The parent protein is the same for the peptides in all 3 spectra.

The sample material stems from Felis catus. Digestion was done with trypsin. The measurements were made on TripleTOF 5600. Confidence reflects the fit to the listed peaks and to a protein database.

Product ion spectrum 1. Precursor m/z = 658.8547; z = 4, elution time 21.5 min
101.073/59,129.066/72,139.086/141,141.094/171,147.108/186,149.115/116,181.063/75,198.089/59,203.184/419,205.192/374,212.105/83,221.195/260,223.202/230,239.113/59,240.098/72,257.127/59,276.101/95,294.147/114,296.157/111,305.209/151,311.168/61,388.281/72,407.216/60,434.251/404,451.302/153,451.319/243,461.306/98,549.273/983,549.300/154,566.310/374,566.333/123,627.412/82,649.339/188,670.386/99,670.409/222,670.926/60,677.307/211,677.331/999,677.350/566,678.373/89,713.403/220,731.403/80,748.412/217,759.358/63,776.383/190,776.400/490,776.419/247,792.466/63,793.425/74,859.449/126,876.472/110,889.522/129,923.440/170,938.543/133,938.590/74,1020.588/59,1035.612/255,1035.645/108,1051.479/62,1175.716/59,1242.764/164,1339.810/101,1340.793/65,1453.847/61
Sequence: (+304.21)-EDQVM(+15.99)QQNPPK(+304.21)FDK(+304.21)
Assignment confidence: secure
Assigned peaks:
451.319 y1
566.333 y2
713.403 y3
1242.764 y5
1339.810 y6
670.409 y6 2+
1453.847 y7
434.251 b1
549.273 b2
677.350 b3
776.400 b4
923.440 b5
1051.479 b6
649.339 a3
748.412 a4
627.412 internal PPK(+304.21)
305.209 whole tag

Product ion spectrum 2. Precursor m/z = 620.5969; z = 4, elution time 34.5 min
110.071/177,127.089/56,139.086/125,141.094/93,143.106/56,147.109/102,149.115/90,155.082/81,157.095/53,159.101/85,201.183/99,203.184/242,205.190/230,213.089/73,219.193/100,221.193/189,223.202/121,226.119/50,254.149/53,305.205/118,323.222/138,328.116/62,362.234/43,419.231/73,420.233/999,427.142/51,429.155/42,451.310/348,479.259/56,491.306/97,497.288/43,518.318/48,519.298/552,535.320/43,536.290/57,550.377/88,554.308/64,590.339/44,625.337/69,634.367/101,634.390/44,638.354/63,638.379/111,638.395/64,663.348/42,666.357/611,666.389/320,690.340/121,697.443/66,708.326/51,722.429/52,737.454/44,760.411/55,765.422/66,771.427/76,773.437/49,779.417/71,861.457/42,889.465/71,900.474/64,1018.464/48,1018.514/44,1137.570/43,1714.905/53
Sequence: (+304.21)-DVFVPDDK(+304.21)EEFVK(+304.21)
Assignment confidence: secure
Assigned peaks:
451.310 y1
550.377 y2
697.443 y3
1714.905 y9
420.233 b1
519.298 b2
491.306 a2
663.348 internal DDK(+304.21)
305.205 whole tag

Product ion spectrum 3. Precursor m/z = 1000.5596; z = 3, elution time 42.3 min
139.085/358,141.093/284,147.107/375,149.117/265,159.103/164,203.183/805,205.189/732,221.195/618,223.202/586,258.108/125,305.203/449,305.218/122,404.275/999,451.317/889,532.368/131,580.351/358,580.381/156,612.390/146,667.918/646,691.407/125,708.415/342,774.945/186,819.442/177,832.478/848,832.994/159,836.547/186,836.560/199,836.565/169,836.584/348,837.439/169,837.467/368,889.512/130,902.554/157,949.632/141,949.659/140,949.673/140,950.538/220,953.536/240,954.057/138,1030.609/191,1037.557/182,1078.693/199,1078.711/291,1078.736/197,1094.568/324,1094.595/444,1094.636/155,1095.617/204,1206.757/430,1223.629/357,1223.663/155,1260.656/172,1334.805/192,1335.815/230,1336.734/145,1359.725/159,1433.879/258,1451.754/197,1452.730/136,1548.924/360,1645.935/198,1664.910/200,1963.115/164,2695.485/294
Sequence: (+304.21)-VK(+304.21)LEQQVDDLEGSLEQEK(+304.21)
Assignment confidence: secure
Assigned peaks:
451.317 y1
580.351 y2
708.415 y3
837.467 y4
950.538 y5
1094.595 y7
1223.629 y8
1336.734 y9
1451.754 y10
404.275 b1
836.584 b2
949.659 b3
1078.711 b4
1206.757 b5
1334.805 b6
667.918 b6 2+
1433.879 b7
1548.924 b8
832.478 b9 2+
953.536 b11 2+
1963.115 b12
819.442 y4-H2O
1645.935 b9-H2O
258.108 internal EQ
1335.815 b6 isotope

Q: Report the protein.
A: Myosin-7 (MYH7, A0ABI7YM36).